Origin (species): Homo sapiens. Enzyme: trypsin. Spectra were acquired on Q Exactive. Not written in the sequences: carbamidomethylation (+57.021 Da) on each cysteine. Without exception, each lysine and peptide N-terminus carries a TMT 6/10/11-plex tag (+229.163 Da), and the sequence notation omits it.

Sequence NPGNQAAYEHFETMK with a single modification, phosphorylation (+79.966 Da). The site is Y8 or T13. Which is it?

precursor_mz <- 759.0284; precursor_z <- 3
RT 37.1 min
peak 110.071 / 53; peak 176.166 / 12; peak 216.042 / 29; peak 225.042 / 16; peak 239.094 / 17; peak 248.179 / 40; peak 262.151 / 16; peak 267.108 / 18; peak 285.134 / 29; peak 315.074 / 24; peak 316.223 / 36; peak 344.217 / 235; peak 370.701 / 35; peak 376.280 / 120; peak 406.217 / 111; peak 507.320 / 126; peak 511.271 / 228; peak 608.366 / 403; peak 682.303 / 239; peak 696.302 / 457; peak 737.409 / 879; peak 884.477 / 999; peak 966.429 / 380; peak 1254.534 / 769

The evidence from y4 at 737.409, y5 at 884.477 and b9 at 1254.534 fits Y8 and not T13. Y8 carries the modification: NPGNQAAY(ph)EHFETMK.

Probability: 99%
Assigned peaks: 110.071 imm. H, 216.042 imm. Y(ph), 267.108 internal-EH, 285.134 internal-HF, 315.074 internal-AY(ph), 316.223 a1, 344.217 b1, 376.280 y1, 507.320 y2, 511.271 y6++, 608.366 y3, 696.302 b10++, 737.409 y4, 884.477 y5, 966.429 y14++, 1254.534 b9